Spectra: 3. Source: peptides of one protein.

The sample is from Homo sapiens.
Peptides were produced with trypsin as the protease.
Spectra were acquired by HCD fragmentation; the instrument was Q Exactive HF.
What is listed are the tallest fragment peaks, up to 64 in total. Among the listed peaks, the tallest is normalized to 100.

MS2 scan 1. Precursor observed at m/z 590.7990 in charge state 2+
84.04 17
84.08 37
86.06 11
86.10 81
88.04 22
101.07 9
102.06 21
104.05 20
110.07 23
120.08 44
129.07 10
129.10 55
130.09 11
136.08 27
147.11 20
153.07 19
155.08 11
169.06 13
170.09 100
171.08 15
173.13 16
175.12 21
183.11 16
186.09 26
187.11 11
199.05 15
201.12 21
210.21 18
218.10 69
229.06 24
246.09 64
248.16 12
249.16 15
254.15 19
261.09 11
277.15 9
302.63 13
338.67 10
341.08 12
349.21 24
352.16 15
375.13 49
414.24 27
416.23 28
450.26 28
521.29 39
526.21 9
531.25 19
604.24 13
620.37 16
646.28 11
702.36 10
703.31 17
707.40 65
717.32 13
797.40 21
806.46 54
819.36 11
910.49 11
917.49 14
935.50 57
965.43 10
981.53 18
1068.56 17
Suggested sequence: NMEVSVATTTK (high)
Fragment assignments:
Imm-E-H2O 84.04
Imm-K-NH3 84.08
Imm-E 102.06
Imm-M 104.05
y1-H2O 129.10
y1-NH3 130.09
y1 147.11
a2 218.10
b2-NH3 229.06
b2 246.09
y2 248.16
y3 349.21
b3 375.13
y4 450.26
y5 521.29
y6 620.37
y7 707.40
y8 806.46
y9-H2O 917.49
y9 935.50

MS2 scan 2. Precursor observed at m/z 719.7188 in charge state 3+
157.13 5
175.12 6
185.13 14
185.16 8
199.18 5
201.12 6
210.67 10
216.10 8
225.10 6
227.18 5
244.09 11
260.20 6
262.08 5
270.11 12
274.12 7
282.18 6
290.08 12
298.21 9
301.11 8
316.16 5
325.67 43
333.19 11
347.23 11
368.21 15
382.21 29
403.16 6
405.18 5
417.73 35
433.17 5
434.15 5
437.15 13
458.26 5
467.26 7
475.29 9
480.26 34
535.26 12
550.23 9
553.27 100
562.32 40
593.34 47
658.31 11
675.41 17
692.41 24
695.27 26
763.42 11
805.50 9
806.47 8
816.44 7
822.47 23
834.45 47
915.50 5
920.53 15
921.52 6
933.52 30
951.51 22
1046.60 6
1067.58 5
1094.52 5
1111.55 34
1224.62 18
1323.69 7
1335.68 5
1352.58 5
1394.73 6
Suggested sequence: HSITNPLAVLC(cam)EFISQSIK (high)
Fragment assignments:
internal LA-CO 157.13
internal LA 185.13
internal SI 201.12
internal TN 216.10
b2 225.10
y2 260.20
internal C(cam)E-CO 262.08
internal LC(cam) 274.12
internal PLA 282.18
internal C(cam)E 290.08
b6++ 325.67
y3 347.23
b7++ 382.21
internal LC(cam)E 403.16
b8++ 417.73
internal C(cam)EF 437.15
y4-NH3 458.26
b9++ 467.26
y4 475.29
b5-H2O 535.26
internal LC(cam)EF 550.23
b5 553.27
y5 562.32
y6 675.41
b7 763.42
b8-H2O 816.44
y7 822.47
b8 834.45
b9-H2O 915.50
b9 933.52
y8 951.51
b10 1046.60
y9-NH3 1094.52
y9 1111.55
y10 1224.62
y11 1323.69
b12 1335.68
y12 1394.73

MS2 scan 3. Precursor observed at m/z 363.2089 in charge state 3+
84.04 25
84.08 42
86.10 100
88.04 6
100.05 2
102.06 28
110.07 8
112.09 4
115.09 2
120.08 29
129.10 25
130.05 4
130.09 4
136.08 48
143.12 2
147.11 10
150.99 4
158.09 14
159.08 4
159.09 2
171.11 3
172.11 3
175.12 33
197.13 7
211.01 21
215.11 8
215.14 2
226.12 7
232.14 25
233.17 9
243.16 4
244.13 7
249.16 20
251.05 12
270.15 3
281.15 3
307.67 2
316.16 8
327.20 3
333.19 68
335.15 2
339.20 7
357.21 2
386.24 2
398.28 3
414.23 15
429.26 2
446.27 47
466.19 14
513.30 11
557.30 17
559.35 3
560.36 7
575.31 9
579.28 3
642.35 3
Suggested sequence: DKIGVELTGR (high)
Fragment assignments:
Imm-E-H2O 84.04
Imm-K-NH3 84.08
Imm-L/I 86.10
a1 88.04
Imm-E 102.06
Imm-R-NH3 112.09
internal IG-CO 143.12
y1-NH3 158.09
internal TG 159.08
internal IG 171.11
y1 175.12
internal LT-H2O 197.13
y2-NH3 215.11
internal LT 215.14
b2-H2O 226.12
y2 232.14
b2 244.13
y3-NH3 316.16
y3 333.19
b3-H2O 339.20
b3 357.21
a4 386.24
internal KIGV 398.28
b4 414.23
y4 446.27
b5 513.30
y5-H2O 557.30
y5 575.31
b6 642.35

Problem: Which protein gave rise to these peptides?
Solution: Apolipoprotein B-100 (APOB, P04114).